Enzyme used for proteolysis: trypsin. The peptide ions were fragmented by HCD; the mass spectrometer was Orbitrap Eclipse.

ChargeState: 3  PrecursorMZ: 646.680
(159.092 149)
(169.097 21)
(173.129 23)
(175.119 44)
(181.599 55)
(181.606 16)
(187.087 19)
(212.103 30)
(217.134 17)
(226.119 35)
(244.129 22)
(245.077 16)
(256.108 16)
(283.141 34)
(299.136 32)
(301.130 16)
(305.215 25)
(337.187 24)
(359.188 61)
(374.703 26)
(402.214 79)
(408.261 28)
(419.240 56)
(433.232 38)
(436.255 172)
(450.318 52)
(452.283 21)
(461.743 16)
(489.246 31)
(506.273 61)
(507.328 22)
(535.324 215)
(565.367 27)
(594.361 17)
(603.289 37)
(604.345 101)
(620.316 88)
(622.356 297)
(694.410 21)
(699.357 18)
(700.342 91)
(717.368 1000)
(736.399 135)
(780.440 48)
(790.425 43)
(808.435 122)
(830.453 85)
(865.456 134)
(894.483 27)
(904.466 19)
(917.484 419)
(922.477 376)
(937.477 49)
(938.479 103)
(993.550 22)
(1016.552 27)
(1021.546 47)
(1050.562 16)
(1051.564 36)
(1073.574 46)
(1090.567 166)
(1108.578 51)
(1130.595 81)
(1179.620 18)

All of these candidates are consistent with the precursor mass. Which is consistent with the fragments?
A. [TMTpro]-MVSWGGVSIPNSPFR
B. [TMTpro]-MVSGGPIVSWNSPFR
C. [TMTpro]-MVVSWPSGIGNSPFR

Answer: A

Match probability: 0.99
Fragment ions: 159.092 is imm. W, 175.119 is y(1)+, 212.103 is internal-PN, 226.119 is internal-GVS-H2O, 244.129 is internal-GVS, 299.136 is internal-PNS, 301.130 is internal-WGG, 305.215 is intact tag, 359.188 is y(6)++, 402.214 is y(3)-NH3+, 408.261 is a(1)+, 419.240 is y(3)+, 436.255 is b(1)+, 489.246 is y(4)-NH3+, 506.273 is y(4)+, 507.328 is a(2)+, 535.324 is b(2)+, 594.361 is a(3)+, 603.289 is y(5)-NH3+, 604.345 is b(3)-H2O+, 620.316 is y(5)+, 622.356 is b(3)+, 699.357 is y(6)-H2O+, 700.342 is y(6)-NH3+, 717.368 is y(6)+, 780.440 is a(4)+, 790.425 is b(4)-H2O+, 808.435 is b(4)+, 830.453 is y(7)+, 865.456 is b(5)+, 894.483 is a(6)+, 904.466 is b(6)-H2O+, 917.484 is y(8)+, 922.477 is b(6)+, 993.550 is a(7)+, 1016.552 is y(9)+, 1021.546 is b(7)+, 1073.574 is y(10)+, 1090.567 is b(8)-H2O+, 1108.578 is b(8)+, 1130.595 is y(11)+